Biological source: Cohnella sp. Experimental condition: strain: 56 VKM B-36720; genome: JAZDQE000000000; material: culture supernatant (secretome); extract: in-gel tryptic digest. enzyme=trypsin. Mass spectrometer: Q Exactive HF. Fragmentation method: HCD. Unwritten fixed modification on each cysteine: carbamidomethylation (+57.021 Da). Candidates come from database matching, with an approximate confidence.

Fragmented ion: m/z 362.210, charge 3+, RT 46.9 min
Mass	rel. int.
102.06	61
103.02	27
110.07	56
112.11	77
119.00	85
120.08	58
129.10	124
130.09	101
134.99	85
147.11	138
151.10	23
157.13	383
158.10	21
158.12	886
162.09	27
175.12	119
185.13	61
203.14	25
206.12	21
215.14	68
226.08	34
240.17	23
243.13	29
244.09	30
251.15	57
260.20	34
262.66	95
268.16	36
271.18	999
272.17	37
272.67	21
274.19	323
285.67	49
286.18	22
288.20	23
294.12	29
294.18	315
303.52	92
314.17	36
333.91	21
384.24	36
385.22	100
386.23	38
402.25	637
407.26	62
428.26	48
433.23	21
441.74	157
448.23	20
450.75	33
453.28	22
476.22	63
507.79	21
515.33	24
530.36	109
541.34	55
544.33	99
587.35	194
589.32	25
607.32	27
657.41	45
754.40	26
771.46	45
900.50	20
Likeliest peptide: ALENIHLFK
Probability: 99%
Formula: C51H81N13O13
Share of listed intensity explained: 28%
Bond coverage: 7 of 8
What each peak is:
mz,ion
157.13,a2
294.18,y2
441.74,y7-H2O++
147.11,y1
129.10,y1-H2O
130.09,y1-NH3
544.33,y4
407.26,y3
185.13,b2
102.06,imm. E
120.08,imm. F
110.07,imm. H
657.41,y5
771.46,y6
386.23,y6++
314.17,b3
450.75,y7++
286.18,a3
272.67,y4++
900.50,y7